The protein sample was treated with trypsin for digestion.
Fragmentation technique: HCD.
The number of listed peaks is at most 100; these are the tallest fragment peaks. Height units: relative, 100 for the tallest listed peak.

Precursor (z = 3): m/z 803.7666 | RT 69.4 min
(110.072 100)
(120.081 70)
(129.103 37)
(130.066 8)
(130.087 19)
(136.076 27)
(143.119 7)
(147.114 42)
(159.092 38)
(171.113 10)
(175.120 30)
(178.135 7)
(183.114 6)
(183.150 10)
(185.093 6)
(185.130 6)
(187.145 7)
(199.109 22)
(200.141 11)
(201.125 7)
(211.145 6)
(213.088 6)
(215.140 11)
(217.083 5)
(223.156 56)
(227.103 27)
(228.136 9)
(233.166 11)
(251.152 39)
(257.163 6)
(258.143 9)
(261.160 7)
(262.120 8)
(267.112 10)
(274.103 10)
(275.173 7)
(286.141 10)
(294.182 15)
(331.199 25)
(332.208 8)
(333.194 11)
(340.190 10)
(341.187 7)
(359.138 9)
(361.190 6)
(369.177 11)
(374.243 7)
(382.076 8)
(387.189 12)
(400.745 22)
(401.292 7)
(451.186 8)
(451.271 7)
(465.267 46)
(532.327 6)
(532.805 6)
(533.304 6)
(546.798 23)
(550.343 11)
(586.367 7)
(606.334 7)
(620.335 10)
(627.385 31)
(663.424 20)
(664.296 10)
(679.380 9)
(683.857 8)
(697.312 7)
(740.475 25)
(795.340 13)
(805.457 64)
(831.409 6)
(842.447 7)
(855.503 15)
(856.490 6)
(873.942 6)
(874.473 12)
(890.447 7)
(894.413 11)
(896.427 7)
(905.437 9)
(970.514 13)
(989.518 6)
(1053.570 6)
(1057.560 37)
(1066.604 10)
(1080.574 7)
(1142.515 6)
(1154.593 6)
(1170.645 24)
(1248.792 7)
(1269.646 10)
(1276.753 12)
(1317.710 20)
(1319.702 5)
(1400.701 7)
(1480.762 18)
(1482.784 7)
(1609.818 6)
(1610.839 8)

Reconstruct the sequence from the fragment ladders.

The neutral mass is 2408.278 Da for the 3+ precursor at m/z 803.7666.

The y ions, taken from the C-terminus, build up from water plus a proton (19.018):
y1 175.120: +156.102 = R
y3 401.292: +226.172 = tentatively L/I + L/I
y5 627.385: +226.093 = a gap (could be E + P, in either order)
y6 740.475: +113.090 = L/I
y7 855.503: +115.028 = D
y8 970.514: +115.011 = D
y9 1057.560: +87.046 = S
y10 1170.645: +113.085 = L/I
y11 1317.710: +147.065 = F
y12 1480.762: +163.052 = Y
y13 1609.818: +129.056 = E
Beyond the last y ion, up to the whole peptide (MH+): 799.47 = a stretch of undetermined residues

Take a proton (1.007) as the start and read the b series from the N-terminus:
b2 251.152: +250.145 = a gap (could be H + L/I, in either order)
b ion 550.343: +299.191 = a stretch of undetermined residues
b ion 663.424: +113.081 = L/I

Joining the ladders at b 663.424 and y 1609.818: 137.05 = H

That gives <gap 250.145><gap 299.191>LHEYFLSDDL<gap 226.093><gap 226.172>R; these steps do not settle the rest. Leu and Ile weigh the same, so both are written L.

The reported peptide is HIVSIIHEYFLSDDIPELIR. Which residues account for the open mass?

250.145 Da is HI, whose residues add up to 250.143.
299.191 Da is VSI, whose residues add up to 299.185.
226.093 Da is PE, whose residues add up to 226.095.
226.172 Da is LI, whose residues add up to 226.168.
Calculated mass 2408.274 Da; observed 2408.278 Da.

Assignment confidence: 0.99
Peak annotations:
  110.072 immonium H
  120.081 immonium F
  136.076 immonium Y
  175.120 y1
  183.114 int(SI-H2O)
  183.150 int(IP-CO)
  199.109 int(PE-CO)
  201.125 int(SI)
  211.145 int(IP)
  223.156 a2
  227.103 int(PE)
  233.166 int(FL-CO)
  251.152 b2
  261.160 int(FL)
  267.112 int(HE)
  332.208 b3-H2O
  340.190 int(IPE)
  400.745 b7²⁺
  401.292 y3
  451.271 int(SIIH)
  465.267 b8²⁺
  532.327 b5-H2O
  546.798 b9²⁺
  550.343 b5
  620.335 b10²⁺
  627.385 y5
  663.424 b6
  740.475 y6
  855.503 y7
  873.942 y14²⁺
  970.514 y8
  1057.560 y9
  1170.645 y10
  1317.710 y11
  1480.762 y12
  1609.818 y13
Probably co-isolated: IGDTLVFNFMTDSHDVLQVQK [z=3] - y1 147.114, b2 171.113, y2 275.173, b3 286.141, y3 374.243, b4 387.189, y9 1053.570, y11 1269.646, y12 1400.701